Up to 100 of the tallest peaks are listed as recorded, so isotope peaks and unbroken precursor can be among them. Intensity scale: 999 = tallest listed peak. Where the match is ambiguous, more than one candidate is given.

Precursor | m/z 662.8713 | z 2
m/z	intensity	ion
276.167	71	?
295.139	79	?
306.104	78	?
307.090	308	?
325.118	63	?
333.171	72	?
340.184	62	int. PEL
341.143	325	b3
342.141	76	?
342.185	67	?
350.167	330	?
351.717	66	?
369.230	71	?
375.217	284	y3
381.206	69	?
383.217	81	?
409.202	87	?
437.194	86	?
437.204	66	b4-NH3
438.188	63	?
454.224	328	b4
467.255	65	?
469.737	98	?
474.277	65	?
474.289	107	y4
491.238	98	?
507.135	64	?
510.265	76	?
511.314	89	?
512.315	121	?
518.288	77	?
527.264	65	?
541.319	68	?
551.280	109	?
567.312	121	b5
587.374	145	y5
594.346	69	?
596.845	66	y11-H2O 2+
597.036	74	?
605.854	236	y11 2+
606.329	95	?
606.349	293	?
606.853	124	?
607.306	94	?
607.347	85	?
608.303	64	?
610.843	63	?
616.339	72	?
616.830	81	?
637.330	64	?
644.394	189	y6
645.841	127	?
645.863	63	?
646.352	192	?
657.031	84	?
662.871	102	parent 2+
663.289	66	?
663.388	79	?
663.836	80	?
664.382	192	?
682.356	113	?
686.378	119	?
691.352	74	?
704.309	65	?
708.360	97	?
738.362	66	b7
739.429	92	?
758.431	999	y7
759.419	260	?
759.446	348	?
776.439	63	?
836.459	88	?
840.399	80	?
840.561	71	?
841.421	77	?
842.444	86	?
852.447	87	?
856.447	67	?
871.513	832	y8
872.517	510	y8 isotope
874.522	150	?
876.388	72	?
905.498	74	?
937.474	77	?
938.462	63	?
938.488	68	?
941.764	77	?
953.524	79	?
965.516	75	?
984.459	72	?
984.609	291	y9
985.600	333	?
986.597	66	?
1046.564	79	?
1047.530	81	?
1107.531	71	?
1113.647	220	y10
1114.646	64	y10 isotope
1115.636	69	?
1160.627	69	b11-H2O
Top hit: NPELINGIVEVK
Estimated confidence: firm
Molecular formula: C59H101N15O19
Theoretical neutral mass: 1323.7398 Da
Precursor error: -8.9 ppm
Share of listed intensity explained: 39%
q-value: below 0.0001
Measured neutral mass: 1323.728 Da
Order not fixed by the main ion series: E10-K12

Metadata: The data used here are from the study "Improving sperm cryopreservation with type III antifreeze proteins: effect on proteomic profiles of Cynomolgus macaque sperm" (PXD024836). The proteins had been digested by trypsin. Measurements were performed with timsTOF Pro as the instrument.